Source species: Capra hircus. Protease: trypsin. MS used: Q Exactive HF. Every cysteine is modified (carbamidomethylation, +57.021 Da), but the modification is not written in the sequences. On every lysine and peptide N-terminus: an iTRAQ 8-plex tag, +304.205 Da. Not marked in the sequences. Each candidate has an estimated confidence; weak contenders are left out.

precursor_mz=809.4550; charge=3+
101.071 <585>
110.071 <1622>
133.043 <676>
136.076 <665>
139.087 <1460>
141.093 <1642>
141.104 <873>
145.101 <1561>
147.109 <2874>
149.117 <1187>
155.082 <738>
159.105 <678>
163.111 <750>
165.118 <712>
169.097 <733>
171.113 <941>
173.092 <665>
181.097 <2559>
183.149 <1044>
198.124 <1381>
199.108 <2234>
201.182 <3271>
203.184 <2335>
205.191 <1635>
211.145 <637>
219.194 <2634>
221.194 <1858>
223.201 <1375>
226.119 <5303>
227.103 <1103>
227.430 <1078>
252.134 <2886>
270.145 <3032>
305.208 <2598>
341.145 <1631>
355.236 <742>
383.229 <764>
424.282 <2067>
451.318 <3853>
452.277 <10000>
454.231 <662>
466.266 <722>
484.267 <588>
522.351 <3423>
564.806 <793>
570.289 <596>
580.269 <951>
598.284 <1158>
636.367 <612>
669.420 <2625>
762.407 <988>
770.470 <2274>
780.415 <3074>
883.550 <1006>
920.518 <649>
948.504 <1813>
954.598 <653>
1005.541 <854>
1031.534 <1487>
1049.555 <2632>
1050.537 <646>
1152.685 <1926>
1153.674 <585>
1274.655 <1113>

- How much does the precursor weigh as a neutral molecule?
  The m/z less the proton mass (1.00728), all multiplied by 3, is 2425.343 Da.

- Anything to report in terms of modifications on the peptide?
  No.

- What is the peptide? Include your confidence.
  FPSSGPATPQPTALTFAK (very high, 99%)

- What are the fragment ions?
  452.277 -> b(1) | 226.119 -> int. GPA | 451.318 -> y(1) | 522.351 -> y(2) | 780.415 -> b(5) | 270.145 -> int. PAT | 252.134 -> int. PAT-H2O | 1049.555 -> b(8) | 669.420 -> y(3) | 770.470 -> y(4) | 424.282 -> a(1) | 1152.685 -> y(8) | 948.504 -> b(7) | 1031.534 -> b(8)-H2O | 1274.655 -> b(10) | 883.550 -> y(5) | 762.407 -> b(5)-H2O | 383.229 -> int. PTAL | 954.598 -> y(6) | 636.367 -> b(3) | 101.071 -> immonium Q

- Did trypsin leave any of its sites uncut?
  The peptide contains none.